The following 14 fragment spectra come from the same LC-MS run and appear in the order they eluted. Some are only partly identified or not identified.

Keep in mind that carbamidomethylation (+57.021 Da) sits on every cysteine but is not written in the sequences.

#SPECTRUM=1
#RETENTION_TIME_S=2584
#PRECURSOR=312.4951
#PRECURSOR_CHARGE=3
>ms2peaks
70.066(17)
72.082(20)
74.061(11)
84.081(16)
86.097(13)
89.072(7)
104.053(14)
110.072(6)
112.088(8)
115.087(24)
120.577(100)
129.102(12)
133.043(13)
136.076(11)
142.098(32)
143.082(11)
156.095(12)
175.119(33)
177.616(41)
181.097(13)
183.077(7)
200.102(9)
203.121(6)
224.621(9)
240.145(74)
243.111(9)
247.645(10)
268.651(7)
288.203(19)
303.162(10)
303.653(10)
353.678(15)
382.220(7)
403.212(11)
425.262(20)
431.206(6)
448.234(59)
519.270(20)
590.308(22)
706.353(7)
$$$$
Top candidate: not identified

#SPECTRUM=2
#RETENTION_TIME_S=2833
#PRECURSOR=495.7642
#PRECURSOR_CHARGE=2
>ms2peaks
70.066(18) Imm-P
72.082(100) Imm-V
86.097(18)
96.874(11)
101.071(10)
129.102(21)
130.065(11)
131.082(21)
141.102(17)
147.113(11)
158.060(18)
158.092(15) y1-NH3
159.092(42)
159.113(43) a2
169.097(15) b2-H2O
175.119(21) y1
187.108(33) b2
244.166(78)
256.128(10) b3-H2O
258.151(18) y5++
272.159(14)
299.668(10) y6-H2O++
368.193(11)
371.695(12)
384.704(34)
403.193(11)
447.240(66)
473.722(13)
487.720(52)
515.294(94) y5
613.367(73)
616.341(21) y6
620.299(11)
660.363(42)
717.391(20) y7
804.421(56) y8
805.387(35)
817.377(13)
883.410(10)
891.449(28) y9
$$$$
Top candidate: VSSTTPATAR
Confidence: confident
Runners-up: nothing close

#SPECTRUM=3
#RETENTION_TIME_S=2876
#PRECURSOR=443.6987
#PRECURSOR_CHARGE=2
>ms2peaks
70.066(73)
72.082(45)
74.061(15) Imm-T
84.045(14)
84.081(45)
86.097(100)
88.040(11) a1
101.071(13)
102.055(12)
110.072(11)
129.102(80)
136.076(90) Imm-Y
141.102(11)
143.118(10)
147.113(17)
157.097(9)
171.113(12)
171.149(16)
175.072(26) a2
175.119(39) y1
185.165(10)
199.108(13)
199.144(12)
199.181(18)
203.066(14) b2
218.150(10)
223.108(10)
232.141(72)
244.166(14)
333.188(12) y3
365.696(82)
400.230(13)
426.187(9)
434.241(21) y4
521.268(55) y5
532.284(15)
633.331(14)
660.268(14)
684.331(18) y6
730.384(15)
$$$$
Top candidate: DSYSTGTR
Confidence: probable
Runners-up: nothing close

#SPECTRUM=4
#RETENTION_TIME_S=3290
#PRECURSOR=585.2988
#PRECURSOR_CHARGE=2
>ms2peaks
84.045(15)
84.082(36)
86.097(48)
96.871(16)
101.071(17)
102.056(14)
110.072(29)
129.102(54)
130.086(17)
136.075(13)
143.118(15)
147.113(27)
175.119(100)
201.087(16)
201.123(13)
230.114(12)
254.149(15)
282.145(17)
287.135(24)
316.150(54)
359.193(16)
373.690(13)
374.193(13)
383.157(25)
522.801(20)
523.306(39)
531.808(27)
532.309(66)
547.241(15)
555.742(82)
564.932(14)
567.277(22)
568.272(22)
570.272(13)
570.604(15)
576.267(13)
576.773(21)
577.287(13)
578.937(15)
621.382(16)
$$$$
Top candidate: none found

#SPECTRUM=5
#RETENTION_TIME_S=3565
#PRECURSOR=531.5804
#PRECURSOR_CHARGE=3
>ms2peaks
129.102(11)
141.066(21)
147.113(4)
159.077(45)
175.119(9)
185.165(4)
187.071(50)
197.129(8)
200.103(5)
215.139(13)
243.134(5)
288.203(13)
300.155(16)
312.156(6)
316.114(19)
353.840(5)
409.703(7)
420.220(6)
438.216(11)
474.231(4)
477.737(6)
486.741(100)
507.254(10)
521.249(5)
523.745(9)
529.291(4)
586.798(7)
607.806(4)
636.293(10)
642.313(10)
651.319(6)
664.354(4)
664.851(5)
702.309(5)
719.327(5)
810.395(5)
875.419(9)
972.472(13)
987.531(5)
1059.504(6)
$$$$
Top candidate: unknown

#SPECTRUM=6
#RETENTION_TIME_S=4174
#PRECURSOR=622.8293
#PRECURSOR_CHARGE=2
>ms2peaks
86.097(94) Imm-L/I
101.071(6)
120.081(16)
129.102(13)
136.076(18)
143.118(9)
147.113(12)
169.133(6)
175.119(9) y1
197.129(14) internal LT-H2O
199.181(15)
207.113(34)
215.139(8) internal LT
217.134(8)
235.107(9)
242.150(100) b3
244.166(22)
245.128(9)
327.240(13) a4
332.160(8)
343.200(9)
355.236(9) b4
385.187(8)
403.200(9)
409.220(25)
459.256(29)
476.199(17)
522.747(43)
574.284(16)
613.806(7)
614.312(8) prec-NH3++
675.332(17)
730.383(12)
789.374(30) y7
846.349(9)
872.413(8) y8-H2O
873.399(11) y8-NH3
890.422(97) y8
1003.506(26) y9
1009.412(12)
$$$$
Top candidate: ALGLTDGEIAER
Confidence: likely
Runners-up: nothing close

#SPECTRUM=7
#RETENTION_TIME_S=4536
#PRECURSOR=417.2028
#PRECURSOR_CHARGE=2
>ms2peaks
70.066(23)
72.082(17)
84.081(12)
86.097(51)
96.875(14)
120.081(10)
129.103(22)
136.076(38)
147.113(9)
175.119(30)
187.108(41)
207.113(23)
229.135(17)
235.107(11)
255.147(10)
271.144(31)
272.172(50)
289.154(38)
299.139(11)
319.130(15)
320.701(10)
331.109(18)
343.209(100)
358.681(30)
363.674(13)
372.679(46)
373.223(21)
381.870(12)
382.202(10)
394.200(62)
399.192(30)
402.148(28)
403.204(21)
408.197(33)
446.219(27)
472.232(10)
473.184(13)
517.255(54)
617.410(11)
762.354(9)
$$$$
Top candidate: unassigned

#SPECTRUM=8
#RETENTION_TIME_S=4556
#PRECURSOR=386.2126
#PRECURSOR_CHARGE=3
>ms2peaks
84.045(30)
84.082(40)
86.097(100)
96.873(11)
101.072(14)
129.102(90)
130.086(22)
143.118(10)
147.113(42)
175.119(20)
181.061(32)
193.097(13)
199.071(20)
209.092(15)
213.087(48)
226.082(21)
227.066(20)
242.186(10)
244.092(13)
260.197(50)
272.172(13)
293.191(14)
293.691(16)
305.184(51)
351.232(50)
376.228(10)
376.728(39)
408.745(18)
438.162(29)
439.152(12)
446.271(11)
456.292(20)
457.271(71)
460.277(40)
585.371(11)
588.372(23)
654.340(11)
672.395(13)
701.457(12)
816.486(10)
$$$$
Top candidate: unknown

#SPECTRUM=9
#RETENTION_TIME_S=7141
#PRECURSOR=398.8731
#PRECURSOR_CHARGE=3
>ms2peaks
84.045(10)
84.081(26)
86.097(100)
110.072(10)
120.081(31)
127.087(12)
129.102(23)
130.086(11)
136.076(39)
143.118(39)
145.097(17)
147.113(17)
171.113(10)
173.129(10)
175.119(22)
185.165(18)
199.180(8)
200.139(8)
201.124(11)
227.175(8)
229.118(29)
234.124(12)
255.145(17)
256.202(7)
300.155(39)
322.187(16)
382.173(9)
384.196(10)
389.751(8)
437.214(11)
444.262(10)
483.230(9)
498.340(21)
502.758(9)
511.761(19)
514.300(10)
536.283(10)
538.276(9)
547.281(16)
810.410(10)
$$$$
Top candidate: not identified

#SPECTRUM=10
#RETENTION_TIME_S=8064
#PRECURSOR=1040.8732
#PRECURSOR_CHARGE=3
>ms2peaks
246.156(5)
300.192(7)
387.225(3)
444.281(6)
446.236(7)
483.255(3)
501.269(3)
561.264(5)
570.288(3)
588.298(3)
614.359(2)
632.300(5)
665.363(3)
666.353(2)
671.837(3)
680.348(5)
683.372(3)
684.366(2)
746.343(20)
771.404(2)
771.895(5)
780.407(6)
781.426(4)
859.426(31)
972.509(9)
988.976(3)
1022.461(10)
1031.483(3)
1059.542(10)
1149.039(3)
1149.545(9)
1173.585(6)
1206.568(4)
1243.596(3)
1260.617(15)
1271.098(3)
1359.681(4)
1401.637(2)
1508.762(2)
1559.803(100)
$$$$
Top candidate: no reliable match

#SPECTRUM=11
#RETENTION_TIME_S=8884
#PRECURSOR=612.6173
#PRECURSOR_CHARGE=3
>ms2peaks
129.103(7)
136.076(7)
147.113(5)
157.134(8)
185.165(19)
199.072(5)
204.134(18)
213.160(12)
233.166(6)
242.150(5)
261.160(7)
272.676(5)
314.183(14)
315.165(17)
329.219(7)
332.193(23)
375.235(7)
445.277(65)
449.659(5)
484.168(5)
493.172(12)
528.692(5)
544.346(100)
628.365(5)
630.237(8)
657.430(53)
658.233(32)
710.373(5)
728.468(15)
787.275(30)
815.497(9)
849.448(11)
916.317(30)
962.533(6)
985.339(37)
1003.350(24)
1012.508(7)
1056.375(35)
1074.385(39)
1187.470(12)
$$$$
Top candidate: no peptide assigned

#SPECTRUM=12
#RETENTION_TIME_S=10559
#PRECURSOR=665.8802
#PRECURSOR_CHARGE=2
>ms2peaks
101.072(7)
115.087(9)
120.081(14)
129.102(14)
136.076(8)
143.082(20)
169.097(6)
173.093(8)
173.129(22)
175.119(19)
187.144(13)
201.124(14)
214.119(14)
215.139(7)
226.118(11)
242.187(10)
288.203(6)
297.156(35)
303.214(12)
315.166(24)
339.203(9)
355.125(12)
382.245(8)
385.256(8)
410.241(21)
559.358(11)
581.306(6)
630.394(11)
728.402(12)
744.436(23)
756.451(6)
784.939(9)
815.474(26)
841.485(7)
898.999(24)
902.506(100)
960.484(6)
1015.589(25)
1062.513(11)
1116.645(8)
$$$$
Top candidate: not identified
A peptide near this m/z would explain some peaks: AAATISANASAIIR, 2+, precursor 665.38. Ions: b2 143.082, y1 175.119, b3 214.119, y2 288.203, b4 315.166, y5 559.358, y6 630.394, y7 744.436, y8 815.474, y9 902.506, y10 1015.589

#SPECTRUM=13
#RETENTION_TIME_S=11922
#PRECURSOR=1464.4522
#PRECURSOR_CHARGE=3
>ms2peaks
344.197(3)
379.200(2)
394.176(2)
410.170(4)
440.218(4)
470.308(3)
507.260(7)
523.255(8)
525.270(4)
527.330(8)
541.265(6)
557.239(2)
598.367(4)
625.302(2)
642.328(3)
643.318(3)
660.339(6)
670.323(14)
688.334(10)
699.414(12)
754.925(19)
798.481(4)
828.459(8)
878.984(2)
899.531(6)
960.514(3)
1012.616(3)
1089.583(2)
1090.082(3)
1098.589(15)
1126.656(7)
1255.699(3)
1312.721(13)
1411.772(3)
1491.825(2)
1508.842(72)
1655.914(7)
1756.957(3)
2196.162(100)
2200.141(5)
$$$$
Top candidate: no confident match

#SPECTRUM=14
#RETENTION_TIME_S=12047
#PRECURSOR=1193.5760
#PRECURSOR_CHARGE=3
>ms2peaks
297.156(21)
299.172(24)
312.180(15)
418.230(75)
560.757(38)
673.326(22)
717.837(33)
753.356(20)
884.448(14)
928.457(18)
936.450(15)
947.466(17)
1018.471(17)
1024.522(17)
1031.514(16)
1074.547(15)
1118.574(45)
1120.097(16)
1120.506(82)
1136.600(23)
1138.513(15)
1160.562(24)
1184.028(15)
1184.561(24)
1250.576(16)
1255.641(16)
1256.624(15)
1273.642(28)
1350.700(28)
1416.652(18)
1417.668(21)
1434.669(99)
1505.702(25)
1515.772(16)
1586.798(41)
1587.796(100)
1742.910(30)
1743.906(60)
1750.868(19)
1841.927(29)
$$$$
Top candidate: unidentified

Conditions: Recorded for this sample: organism: Synechococcus; treatment: cyanophage infection. The enzyme used for digestion was trypsin. Which instrument and fragmentation? Q Exactive and HCD.